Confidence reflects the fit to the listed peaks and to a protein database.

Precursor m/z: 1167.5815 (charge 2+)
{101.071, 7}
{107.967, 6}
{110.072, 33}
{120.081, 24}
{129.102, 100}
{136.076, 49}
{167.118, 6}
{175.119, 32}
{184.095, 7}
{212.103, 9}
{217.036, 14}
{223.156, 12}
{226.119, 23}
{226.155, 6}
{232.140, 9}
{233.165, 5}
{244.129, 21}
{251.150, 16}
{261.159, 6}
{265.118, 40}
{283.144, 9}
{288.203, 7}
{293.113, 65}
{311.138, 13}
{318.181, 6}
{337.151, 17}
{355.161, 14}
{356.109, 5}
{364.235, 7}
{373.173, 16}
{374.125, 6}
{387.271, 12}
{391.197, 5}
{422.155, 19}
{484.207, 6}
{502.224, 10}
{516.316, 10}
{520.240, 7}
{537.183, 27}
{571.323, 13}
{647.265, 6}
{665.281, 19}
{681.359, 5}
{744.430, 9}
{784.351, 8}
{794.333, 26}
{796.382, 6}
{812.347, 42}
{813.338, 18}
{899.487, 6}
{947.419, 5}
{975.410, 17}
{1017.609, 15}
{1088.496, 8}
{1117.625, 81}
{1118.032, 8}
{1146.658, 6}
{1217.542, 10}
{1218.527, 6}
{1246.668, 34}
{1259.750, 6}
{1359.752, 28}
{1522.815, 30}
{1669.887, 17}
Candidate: YEEDKFYLEPYLK[Succinyl]EVIR
Assignment confidence: 0.99
Modified residues: succinylation on K13; Molecular formula: C110H160N22O34; Calculated mass: 2333.1467 Da; Precursor error: +0.7 ppm; Intensity explained: 64%; Bonds covered: 13 of 16; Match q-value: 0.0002; Stretches of unproven order: Y1-E2, P10-L12
Interpreted peaks: imm(F) 120.081, imm(Y) 136.076, y1 175.119, int. DK 244.129, a2 265.118, int. FY-CO 283.144, y2 288.203, b2 293.113, int. FY 311.138, int. EDK-H2O 355.161, int. EDK 373.173, y3 387.271, int. DKF 391.197, b3 422.155, y4 516.316, int. EDKF 520.240, b4 537.183, b5-H2O 647.265, b5 665.281, y5 744.430, a6 784.351, b6-H2O 794.333, b6 812.347, y13++ 899.487, a7 947.419, b7 975.410, b8 1088.496, y8 1117.625, b9 1217.542, y9 1246.668, y10 1359.752, y11 1522.815, y12 1669.887

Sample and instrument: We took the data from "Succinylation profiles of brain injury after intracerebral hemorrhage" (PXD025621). This one is from Mus musculus. Sample details: strain: C57BL/6; material: brain tissue; treatment: sham (saline injection); time: 3 days after surgery; extract: succinyllysine-enriched peptides. The enzyme used for digestion was trypsin. Instrument used: Q Exactive HF. Fragmentation used: HCD.